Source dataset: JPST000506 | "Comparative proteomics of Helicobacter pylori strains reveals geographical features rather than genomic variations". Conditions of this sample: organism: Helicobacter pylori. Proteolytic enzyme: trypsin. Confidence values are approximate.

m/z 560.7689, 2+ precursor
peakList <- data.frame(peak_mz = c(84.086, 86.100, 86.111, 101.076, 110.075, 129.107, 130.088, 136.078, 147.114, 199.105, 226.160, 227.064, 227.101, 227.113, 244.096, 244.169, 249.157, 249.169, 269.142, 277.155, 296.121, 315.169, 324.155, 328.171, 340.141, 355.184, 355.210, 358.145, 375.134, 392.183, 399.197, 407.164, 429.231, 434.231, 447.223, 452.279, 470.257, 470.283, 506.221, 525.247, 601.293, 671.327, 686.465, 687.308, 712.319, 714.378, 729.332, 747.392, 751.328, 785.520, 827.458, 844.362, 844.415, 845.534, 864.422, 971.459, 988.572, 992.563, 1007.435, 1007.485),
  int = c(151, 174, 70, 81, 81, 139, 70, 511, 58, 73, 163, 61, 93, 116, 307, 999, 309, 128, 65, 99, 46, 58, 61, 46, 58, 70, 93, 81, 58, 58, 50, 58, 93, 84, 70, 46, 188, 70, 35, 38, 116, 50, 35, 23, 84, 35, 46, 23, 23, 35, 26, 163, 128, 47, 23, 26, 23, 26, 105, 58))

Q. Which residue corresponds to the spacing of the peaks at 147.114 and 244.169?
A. gap=97.055; residue=proline (P); residue mass=97.053

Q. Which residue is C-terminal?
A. That is lysine (K).

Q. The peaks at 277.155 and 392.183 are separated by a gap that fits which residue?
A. The separation is 115.028, consistent with aspartate (D) at residue mass 115.027.

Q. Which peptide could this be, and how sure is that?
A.
- LYDQMPEPK, 99%

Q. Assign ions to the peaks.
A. y1 at 147.114, y2 at 244.169, y4 at 470.257, y5 at 601.293, y8 at 1007.435, b2 at 277.155, b3 at 392.183, y1-NH3 at 130.088, a2 at 249.157, internal PE at 227.101, internal PEP at 324.155, internal MPE at 358.145, internal DQM at 375.134, Imm-Y at 136.078

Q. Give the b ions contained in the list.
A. b2 and b3.